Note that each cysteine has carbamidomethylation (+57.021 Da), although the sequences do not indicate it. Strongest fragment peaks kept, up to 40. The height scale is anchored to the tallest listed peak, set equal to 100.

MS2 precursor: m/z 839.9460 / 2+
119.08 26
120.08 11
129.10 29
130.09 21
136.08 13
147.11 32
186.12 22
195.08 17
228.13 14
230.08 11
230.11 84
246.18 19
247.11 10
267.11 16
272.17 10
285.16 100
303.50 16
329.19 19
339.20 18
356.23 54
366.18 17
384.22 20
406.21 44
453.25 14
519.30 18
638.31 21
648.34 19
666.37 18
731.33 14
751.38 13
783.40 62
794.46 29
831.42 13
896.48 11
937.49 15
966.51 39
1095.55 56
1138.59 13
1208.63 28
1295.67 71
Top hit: LGNVSIEGDKFICVK - almost certain, 99%
Error: +0.9 ppm
Bonds covered: 12 of 14
Observed mass: 1677.877 Da
Peaks accounted for:
147.11  y1
246.18  y2
406.21  y3
519.30  y4
666.37  y5
794.46  y6
966.51  y8
1095.55  y9
1208.63  y10
1295.67  y11
783.40  y14 2+
285.16  b3
384.22  b4
129.10  y1-H2O
130.09  y1-NH3
453.25  b5-H2O
356.23  a4
120.08  imm F

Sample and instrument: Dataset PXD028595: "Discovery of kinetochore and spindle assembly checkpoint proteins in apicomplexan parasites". Biological source: Plasmodium berghei anka. The sample: strain: ANKA; extract: immunoprecipitation (on-bead digest). The mass spectrometer used for acquisition was Q Exactive HF.